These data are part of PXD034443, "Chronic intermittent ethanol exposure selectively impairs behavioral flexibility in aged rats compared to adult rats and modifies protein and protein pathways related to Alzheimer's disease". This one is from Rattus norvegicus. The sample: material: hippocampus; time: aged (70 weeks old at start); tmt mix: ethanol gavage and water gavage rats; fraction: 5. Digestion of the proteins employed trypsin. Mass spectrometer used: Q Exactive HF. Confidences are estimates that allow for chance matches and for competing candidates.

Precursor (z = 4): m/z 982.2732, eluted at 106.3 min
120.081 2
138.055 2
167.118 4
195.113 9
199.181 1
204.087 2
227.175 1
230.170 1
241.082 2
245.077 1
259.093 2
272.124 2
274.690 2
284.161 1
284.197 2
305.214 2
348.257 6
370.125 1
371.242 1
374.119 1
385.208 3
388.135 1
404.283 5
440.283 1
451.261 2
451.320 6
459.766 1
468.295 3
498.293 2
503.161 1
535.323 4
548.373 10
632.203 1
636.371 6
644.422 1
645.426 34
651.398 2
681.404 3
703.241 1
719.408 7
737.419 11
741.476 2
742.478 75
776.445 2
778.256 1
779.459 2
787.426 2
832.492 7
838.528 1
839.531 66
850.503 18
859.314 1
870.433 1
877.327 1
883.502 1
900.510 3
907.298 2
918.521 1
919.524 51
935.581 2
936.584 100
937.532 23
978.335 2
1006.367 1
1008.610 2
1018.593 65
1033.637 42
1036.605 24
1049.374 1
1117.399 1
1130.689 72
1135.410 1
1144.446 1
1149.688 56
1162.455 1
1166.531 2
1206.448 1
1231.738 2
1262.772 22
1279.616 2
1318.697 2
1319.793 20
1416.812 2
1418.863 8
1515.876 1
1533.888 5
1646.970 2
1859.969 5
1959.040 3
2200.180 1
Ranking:
1. (+304.21)-VMTTLSVLLGVDLGSMDEEEEAATPPPPPPPK(+304.21) [almost certain, 99%]
Modified residues: a TMTpro tag on the N-terminus and a TMTpro tag on K32 | Calculated mass: 3925.0601 Da | Error: +0.9 ppm | Matched intensity: 91% | Bonds covered: 22 of 31 | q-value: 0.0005 | Protein match: Stress-induced-phosphoprotein 1 (Stip1, O35814) | Position in protein: 175-206
Fragment assignments: 451.320 y1 +K(+304.21), 548.373 y2 +P, 274.690 y2²⁺, 645.426 y3 +P, 742.478 y4 +P, 839.531 y5 +P, 936.584 y6 +P, 1033.637 y7 +P, 1130.689 y8 +P, 1231.738 y9 +T, 404.283 b1 +(+304.21)-V, 535.323 b2 +M, 636.371 b3 +T, 737.419 b4 +T, 850.503 b5 +L, 937.532 b6 +S, 1036.605 b7 +V, 1149.688 b8 +L, 1262.772 b9 +L, 1319.793 b10 +G, 1418.863 b11 +V, 1533.888 b12 +D, 1646.970 b13 +L, 719.408 b4-H2O, 832.492 b5-H2O, 919.524 b6-H2O, 1018.593 b7-H2O, 1515.876 b12-H2O, 1008.610 a7, 167.118 internal PP-CO, 195.113 internal PP, 199.181 internal LL-CO, 227.175 internal LL, 241.082 internal EE-H2O, 245.077 internal DE, 259.093 internal EE, 272.124 internal GVD, 284.197 internal LLG, 370.125 internal EEE-H2O, 374.119 internal DEE, 385.208 internal LGVD, 388.135 internal EEE, 503.161 internal DEEE, 305.214 cleaved tag